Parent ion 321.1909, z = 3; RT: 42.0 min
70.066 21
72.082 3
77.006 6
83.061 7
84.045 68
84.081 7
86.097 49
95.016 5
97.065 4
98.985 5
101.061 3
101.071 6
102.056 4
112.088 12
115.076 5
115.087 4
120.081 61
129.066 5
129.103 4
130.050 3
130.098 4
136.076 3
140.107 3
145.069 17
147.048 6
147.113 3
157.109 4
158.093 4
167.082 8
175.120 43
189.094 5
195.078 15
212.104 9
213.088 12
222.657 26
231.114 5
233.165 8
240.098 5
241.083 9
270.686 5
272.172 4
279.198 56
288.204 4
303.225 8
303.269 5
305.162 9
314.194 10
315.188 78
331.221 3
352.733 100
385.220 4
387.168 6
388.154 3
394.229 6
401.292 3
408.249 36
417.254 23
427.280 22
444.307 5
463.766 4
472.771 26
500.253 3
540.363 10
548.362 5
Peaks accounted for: {"84.045": "Imm-E-H2O", "86.097": "Imm-L/I", "101.071": "a1", "102.056": "Imm-E", "112.088": "Imm-R-NH3", "120.081": "Imm-F", "157.109": "y1-H2O", "158.093": "y1-NH3", "175.120": "y1", "222.657": "y3(2+)", "240.098": "b2-H2O", "241.083": "b2-NH3", "270.686": "y4-NH3(2+)", "279.198": "y4(2+)", "314.194": "y2-NH3", "315.188": "p-H2O(3+)", "331.221": "y2", "352.733": "y5(2+)", "385.220": "b6-H2O(2+)", "387.168": "b3-H2O", "388.154": "b3-NH3", "394.229": "b6(2+)", "408.249": "y6-H2O(2+)", "417.254": "y6(2+)", "427.280": "y3-NH3", "444.307": "y3", "500.253": "b4-H2O", "540.363": "y4-NH3"}
Proposed peptide: QEFLLRR [0.99]
Modified residues: none | Theoretical neutral mass: 960.5505 Da | Bonds covered: 6 of 6 | Protein match: Neutral alpha-glucosidase AB (GANAB, Q14697) | Order not shown by the fragments: none

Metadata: The specimen is from Homo sapiens. Conditions of this sample: strain: U2OS; material: cells (histone gel bands from total extract). Proteolysis was carried out with trypsin. Instrument: Q Exactive HF, HCD.